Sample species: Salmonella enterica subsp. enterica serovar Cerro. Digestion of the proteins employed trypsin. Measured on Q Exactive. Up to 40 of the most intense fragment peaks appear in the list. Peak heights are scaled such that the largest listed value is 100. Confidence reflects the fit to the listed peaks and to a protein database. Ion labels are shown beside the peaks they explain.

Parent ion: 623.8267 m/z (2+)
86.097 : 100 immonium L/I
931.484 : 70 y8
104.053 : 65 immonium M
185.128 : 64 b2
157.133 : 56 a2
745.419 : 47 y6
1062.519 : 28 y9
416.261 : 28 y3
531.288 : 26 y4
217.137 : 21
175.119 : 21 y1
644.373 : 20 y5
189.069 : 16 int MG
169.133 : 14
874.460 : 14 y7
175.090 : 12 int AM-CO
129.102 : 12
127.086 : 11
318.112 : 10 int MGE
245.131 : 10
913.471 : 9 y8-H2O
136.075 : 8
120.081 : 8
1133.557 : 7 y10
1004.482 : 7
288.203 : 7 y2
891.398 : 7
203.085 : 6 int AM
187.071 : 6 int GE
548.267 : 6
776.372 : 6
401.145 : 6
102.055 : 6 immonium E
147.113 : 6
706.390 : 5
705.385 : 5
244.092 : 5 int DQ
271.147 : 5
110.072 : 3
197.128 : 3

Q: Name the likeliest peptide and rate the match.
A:
* LAMGETIDQIR (99%)

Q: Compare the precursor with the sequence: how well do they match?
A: Theory gives m/z 623.8266; the error is then +0.1 ppm.

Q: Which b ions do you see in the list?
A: b2.

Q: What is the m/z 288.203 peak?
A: mz=288.203; ion=y2; description=the last 2 residues (IR), charge 1+